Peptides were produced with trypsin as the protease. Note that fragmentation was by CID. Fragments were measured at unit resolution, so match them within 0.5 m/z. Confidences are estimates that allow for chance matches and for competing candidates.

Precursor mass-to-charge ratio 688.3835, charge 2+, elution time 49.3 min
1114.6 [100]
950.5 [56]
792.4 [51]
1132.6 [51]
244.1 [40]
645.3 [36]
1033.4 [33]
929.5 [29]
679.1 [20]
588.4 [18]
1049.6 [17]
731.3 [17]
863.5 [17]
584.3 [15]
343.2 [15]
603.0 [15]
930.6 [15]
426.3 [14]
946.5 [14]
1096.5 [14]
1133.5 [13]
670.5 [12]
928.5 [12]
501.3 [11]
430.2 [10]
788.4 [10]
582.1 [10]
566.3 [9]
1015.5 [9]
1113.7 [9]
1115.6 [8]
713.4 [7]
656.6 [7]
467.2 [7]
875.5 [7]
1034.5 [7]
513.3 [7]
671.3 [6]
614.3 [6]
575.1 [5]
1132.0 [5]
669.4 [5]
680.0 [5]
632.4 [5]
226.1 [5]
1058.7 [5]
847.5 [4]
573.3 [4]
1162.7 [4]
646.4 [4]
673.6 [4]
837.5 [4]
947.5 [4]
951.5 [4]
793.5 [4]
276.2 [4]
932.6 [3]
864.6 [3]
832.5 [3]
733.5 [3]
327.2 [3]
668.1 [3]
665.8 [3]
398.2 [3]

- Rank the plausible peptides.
  AAALVSAFGSASVPK
Est. probability: 99%

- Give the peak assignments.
  b13-H2O 1114.6, y10 950.5, y8 792.4, b13 1132.6, y2 244.1, y7 645.3, b12 1033.4, y6 588.4, y11 1049.6, b8 731.3, y9 863.5, b7 584.3, y3 343.2, b5 426.3, b11 946.5, b13+i 1133.5, b11-H2O 928.5, y5 501.3, y4 430.2, b9 788.4, y12²⁺ 582.1, b7-H2O 566.3, b12-H2O 1015.5, b13-H2O+i 1115.6, b8-H2O 713.4, b10 875.5, b12+i 1034.5, b6 513.3, y2-H2O 226.1, a10 847.5, y12 1162.7, y7+i 646.4, b11+i 947.5, y10+i 951.5, y8+i 793.5, y10-H2O 932.6, y9+i 864.6, b4 327.2, a5 398.2